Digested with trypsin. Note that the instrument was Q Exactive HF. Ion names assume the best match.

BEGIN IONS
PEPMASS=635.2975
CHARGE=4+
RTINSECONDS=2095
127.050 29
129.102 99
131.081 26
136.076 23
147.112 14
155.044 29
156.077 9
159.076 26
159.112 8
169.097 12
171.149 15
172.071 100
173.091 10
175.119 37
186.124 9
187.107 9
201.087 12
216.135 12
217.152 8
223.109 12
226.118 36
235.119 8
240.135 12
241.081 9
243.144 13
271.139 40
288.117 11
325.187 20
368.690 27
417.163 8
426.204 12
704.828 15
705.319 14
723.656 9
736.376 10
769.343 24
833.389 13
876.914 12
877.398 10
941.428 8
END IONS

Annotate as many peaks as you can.
175.119 = y1 +R, 226.118 = y3^2 +FE, 736.376 = y5 +ER, 368.690 = y5^2, 426.204 = y6^2 +D, 704.828 = y11^2, 769.343 = y12^2 +E, 833.389 = y13^2 +K, 876.914 = y14^2 +S, 941.428 = y15^2 +E, 723.656 = y18^3 +SAE, 172.071 = b2 +GN, 271.139 = b3 +V, 155.044 = b2-17, 243.144 = a3, 131.081 = int. SA-28, 159.076 = int. SA, 159.112 = int. VS-28, 169.097 = int. VS-18, 173.091 = int. AE-28, 187.107 = int. VS, 201.087 = int. AE, 216.135 = int. SK, 288.117 = int. SAE, 417.163 = int. SAEE

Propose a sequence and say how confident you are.
GNVVSAEESKEANKEDDERFER
Confidence in the match: confident

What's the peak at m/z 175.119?
m/z 175.119: y1, the last residue (R), charge 1+.

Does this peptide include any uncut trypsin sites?
3 skipped, after K10, K14 and R19.

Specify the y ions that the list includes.
y1, y3, y5, y6, y11, y12, y13, y14, y15 and y18.

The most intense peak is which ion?
mz=172.071; ion=b2; description=the first 2 residues (GN), charge 1+